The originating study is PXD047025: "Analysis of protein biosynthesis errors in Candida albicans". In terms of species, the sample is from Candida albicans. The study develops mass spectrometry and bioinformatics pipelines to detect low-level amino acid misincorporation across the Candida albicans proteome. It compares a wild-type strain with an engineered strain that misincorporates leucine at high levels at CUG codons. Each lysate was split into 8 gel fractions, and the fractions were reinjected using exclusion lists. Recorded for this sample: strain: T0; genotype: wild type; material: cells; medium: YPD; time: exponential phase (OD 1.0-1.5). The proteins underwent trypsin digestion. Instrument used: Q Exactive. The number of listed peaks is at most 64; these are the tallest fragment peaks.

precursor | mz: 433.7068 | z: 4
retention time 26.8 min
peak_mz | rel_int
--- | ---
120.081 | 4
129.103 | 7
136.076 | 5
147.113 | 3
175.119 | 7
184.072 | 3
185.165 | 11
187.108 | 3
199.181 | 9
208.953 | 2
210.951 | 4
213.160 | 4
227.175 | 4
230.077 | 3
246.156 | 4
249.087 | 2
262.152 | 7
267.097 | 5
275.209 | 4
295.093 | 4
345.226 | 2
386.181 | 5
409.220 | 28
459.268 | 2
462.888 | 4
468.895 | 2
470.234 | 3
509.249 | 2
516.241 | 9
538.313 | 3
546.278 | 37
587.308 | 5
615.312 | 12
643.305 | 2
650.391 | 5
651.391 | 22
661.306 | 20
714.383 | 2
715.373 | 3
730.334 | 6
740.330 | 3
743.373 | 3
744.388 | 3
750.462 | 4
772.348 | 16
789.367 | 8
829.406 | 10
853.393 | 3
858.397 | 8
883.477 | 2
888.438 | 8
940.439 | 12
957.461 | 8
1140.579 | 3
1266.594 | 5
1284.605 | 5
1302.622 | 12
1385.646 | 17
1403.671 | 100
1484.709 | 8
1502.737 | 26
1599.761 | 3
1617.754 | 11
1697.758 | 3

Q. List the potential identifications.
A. NDVTREEVQDHFSR, 99%

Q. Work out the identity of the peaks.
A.
y11 1403.67
y4 546.28
y3 409.22
y12 1502.74
y5 661.31
y11-H2O 1385.65
y10 1302.62
y13 1617.75
int. TREE 516.24
y6 789.37
y7 888.44
y2 262.15
y1 175.12
y6-H2O²⁺ 386.18
y10-H2O 1284.61
imm F 120.08
y13-H2O 1599.76
b2 230.08

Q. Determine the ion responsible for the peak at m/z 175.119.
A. m/z 175.119 is due to y1, that is, the last residue (R), charge 1+.

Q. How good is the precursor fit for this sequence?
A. +0.5 ppm, based on a calculated m/z of 433.7066.

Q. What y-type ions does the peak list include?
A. y1, y2, y3, y4, y5, y6, y7, y10, y11, y12 and y13.